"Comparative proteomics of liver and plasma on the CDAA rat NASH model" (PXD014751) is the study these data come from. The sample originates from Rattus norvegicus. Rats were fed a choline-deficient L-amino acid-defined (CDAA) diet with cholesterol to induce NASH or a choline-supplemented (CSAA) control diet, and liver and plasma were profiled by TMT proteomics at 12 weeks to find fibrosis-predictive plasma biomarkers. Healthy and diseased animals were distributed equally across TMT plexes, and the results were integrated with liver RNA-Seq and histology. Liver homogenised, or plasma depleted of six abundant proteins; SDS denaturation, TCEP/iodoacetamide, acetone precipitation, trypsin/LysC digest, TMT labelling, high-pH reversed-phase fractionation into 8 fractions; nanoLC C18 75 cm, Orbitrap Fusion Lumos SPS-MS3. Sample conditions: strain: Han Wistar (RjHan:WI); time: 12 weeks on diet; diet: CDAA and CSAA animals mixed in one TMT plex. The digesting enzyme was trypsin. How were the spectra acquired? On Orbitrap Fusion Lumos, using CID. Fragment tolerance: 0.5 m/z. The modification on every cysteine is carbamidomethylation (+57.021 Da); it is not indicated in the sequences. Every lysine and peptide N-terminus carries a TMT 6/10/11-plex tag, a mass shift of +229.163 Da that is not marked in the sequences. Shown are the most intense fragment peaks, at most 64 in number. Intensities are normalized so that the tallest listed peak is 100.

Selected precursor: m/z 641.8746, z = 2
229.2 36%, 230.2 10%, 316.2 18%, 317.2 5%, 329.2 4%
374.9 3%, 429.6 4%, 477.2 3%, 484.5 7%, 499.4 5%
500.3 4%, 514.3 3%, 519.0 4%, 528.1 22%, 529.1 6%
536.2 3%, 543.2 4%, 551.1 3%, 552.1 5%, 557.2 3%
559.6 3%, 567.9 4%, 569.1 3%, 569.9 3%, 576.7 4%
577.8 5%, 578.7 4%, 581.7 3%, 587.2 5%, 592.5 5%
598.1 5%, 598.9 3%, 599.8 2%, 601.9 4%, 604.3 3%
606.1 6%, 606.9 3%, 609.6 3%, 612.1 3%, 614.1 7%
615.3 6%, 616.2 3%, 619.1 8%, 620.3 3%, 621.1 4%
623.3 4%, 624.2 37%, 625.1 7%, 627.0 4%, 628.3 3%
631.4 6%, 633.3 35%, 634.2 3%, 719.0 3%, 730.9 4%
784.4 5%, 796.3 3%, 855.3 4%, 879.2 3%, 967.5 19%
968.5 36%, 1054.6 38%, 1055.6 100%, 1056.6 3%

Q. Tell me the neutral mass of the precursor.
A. 1281.735 Da, found by subtracting 1.00728 from the m/z and multiplying the difference by 2.

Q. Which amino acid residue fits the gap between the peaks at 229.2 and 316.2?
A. The residue matching the gap of 87.0 is serine (S), residue mass 87.0.

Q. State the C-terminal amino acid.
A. It is leucine or isoleucine (L/I).

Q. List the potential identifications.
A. VGLPEEISPL
Chance of being right: 0.98
Other candidates: none

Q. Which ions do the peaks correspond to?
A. {"229.2": "y2", "316.2": "y3", "784.4": "y7", "329.2": "b1", "499.4": "b3", "967.5": "b7", "1054.6": "b8", "633.3": "prec-H2O^2"}